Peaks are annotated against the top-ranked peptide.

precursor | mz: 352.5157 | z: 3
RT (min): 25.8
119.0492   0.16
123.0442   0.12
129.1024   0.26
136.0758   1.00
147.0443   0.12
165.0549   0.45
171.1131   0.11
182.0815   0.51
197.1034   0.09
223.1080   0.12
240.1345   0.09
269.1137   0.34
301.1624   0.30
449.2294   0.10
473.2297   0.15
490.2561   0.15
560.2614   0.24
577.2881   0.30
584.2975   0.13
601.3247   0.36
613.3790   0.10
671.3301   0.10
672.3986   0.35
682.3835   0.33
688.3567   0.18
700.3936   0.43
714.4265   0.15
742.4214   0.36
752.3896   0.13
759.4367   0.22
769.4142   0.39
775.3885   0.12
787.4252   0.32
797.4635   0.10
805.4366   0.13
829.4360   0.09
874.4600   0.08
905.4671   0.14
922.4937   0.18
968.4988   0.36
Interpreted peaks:
mz,ion
136.0758,immonium Y
182.0815,y1
769.4142,b7-H2O
968.4988,y8
269.1137,y2
787.4252,b7
301.1624,b3
560.2614,b5
688.3567,b6
473.2297,internal-GRMQ
671.3301,b6-NH3
874.4600,b8
Best candidate: SGRMQKVSY (very high, 99%)
Modifications: none
Formula: C44H74N14O14S
Error: +2.2 ppm
Cleavages seen: 6 of 8
Protein: Signal peptide peptidase-like 3 (SPPL3, Q8TCT6)
Organism: Homo sapiens
Observed mass: 1054.525 Da
Stretches of unproven order: G2-R3, M4-Q5

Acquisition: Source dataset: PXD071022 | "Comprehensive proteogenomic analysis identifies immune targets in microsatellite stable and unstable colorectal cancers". Taxon: Homo sapiens. Sample details: material: primary tumor tissue (colon); clinical group: colorectal adenocarcinoma; extract: HLA class I peptides (W6/32 immunoprecipitation). Sample preparation did not include digestion with a protease. The instrument in this experiment was Orbitrap Ascend.